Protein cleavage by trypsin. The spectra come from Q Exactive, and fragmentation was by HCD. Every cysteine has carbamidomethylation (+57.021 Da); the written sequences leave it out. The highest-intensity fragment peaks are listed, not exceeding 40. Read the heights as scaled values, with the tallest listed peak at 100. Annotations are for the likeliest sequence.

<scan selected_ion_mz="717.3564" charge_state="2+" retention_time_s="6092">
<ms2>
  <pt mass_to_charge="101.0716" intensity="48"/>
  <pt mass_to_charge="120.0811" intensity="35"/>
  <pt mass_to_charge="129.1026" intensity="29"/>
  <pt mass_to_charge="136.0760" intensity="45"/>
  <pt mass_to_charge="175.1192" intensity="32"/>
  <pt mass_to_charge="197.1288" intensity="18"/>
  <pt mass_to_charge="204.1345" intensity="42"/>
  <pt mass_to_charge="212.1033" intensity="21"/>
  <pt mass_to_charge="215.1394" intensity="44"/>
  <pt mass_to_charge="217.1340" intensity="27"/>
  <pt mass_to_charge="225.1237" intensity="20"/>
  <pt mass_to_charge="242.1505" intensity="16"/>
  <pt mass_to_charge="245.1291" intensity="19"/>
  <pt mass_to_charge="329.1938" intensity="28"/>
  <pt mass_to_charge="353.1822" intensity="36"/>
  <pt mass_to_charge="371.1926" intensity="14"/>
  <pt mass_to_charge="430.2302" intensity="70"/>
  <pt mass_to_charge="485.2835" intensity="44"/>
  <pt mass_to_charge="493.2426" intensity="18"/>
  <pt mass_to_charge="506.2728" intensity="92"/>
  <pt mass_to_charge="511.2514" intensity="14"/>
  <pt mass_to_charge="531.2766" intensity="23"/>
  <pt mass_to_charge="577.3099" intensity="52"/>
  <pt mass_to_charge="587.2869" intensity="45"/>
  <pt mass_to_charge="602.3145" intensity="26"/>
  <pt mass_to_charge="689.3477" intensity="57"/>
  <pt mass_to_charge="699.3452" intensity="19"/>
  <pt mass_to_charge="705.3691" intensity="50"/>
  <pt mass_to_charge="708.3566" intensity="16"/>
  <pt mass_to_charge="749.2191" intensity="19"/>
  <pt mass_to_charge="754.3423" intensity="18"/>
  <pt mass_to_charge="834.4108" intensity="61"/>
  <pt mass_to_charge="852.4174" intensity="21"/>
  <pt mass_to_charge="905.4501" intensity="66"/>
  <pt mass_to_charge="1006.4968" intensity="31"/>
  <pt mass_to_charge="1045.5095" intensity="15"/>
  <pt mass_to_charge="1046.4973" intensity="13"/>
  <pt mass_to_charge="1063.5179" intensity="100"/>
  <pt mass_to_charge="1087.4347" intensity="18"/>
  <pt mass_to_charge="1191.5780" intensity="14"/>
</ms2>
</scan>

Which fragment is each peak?
175.1192: y1
506.2728: y4
577.3099: y5
705.3691: y6
834.4108: y7
905.4501: y8
1006.4968: y9
1063.5179: y10
1191.5780: y11
371.1926: b3
1045.5095: y10-18
1046.4973: y10-17
587.2869: y11-18(2+)
225.1237: b2-18
511.2514: b5-18
215.1394: a2
708.3566: prec-18(2+)
217.1340: int. PF-28
242.1505: int. LQ
245.1291: int. PF
101.0716: imm(Q)
120.0811: imm(F)

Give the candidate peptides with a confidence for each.
ELQGTAEQAPFSR
Probability correct: 0.99
Runners-up: none in contention

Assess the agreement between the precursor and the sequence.
Theory gives m/z 717.3546; the error is then +2.5 ppm.

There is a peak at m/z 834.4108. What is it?
What appears at m/z 834.4108 is y7, namely the last 7 residues (EQAPFSR), charge 1+.

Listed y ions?
y1, y4, y5, y6, y7, y8, y9, y10 and y11.

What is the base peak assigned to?
m/z: 1063.5179 | Ion: y10 | Description: the last 10 residues (GTAEQAPFSR), charge 1+